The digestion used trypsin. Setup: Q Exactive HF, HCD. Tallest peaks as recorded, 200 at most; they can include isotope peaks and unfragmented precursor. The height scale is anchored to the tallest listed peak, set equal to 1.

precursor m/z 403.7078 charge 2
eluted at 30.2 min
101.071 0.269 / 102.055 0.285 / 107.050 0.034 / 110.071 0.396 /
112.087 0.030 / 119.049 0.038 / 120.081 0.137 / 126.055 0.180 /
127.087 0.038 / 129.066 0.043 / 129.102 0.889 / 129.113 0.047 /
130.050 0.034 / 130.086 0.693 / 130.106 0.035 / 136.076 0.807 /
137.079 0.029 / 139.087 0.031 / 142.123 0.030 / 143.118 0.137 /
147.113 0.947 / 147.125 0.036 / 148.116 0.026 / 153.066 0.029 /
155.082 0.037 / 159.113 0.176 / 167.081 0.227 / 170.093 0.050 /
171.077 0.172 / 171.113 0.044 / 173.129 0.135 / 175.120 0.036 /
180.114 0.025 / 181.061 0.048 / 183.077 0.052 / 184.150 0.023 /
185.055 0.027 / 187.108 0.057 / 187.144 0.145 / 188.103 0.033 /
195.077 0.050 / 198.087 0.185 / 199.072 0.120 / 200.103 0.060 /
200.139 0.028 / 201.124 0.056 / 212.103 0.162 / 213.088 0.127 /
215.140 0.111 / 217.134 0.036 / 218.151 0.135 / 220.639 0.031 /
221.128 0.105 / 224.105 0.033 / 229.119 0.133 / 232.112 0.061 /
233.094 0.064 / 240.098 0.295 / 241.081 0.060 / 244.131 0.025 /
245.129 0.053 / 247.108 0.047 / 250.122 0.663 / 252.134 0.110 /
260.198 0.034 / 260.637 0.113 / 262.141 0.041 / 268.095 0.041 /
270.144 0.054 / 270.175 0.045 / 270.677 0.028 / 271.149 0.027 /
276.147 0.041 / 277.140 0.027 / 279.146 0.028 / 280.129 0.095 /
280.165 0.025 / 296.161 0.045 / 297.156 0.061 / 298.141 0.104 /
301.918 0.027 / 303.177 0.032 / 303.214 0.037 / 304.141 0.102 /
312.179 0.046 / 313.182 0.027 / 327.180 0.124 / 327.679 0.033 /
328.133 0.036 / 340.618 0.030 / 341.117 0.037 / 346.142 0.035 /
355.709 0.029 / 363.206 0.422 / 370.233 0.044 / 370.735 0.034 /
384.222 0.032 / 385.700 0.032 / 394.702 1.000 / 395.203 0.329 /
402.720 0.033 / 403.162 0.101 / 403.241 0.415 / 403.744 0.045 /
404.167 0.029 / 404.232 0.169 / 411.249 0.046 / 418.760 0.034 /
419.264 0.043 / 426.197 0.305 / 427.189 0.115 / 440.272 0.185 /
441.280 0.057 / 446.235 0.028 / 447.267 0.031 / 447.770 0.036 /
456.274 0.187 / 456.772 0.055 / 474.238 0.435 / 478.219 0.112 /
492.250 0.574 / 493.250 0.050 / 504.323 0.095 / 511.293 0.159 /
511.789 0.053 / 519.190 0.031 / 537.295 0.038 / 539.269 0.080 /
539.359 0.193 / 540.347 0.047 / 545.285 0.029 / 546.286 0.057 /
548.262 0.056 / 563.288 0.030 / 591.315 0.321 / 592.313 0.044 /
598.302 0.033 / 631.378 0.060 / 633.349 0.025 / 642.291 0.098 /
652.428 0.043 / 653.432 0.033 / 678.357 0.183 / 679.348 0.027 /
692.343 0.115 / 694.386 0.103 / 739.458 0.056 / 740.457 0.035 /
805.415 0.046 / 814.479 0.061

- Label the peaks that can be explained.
  101.071 a1 | 102.055 imm. E | 129.102 y1-H2O | 130.086 y1-NH3 | 147.113 y1 | 148.116 y1 iso1 | 159.113 internal SV-CO | 187.108 internal SV | 188.103 a2 | 198.087 b2-H2O | 199.072 b2-NH3 | 201.124 internal VE-CO | 229.119 internal VE | 232.112 y2-H2O | 233.094 y2-NH3 | 250.122 y2 | 296.161 y5++ | 297.156 b3-H2O | 298.141 b3-NH3 | 328.133 internal ELC-H2O | 346.142 internal ELC | 363.206 y3 | 394.702 precursor-H2O++ | 395.203 precursor-H2O++ iso1 | 426.197 b4-H2O | 427.189 b4-NH3 | 474.238 y4-H2O | 492.250 y4 | 493.250 y4 iso1 | 591.315 y5 | 592.313 y5 iso1 | 642.291 b6-H2O | 678.357 y6

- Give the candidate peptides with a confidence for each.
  {"QSVELCK": "high"}

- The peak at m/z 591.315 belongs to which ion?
  The m/z 591.315 peak is y5, meaning the last 5 residues (VELCK), charge 1+.

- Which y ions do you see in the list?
  y1, y2, y3, y4, y5 and y6.

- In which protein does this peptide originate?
  Clathrin heavy chain 1 (Cltc, Q68FD5), residues 1523 to 1529; the same sequence is also encoded elsewhere (other genes: 1).